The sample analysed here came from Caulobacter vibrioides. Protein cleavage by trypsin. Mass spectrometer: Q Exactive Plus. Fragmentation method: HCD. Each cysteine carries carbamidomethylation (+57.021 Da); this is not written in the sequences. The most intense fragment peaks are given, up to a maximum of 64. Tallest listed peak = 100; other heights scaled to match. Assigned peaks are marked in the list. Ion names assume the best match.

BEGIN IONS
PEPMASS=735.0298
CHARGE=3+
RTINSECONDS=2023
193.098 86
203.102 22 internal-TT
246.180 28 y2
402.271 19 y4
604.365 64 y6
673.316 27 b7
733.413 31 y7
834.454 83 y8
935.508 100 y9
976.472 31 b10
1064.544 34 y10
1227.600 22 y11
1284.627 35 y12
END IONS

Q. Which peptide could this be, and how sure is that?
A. EKAGATDFVGYETTETTGVVK - confident, 99%

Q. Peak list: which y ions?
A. y2, y4, y6, y7, y8, y9, y10, y11 and y12.

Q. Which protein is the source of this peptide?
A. Alanine--tRNA ligase (alaS, Q9A5C1), residues 450 to 470.

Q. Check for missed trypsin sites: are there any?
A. Cleavage was missed after K2, for a total of 1.

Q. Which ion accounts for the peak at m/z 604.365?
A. Peak at m/z 604.365, assigned y6: the last 6 residues (TTGVVK), charge 1+.